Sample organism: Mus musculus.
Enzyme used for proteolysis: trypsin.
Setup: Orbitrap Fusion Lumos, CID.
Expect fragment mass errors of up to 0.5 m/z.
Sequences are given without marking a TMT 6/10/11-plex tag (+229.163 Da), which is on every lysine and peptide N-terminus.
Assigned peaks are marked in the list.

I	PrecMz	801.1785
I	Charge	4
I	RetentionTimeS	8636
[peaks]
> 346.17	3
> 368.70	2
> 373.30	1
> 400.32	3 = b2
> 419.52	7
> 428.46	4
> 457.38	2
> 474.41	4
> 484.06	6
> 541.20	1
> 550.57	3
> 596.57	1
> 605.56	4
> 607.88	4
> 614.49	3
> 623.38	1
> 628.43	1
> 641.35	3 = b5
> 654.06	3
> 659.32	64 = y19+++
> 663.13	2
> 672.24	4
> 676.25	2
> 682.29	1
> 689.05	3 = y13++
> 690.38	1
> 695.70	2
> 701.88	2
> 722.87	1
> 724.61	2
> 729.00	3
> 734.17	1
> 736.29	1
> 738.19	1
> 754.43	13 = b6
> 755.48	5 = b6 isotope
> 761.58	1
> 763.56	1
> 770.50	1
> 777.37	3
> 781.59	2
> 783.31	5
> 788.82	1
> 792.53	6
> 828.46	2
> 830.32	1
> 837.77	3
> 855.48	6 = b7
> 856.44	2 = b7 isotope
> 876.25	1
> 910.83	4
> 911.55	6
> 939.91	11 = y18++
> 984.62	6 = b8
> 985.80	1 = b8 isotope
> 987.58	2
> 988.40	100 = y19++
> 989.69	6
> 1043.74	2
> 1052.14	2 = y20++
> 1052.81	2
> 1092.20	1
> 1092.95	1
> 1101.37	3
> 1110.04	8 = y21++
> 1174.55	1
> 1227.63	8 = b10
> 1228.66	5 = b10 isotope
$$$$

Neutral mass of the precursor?
Take the m/z, subtract 1.00728, multiply what remains by 4, and you get 3200.685 Da.

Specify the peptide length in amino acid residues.
29 residues in total.

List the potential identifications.
GLGPSLTEDQPGPYLAPGLLGSNIHQQGR [99%]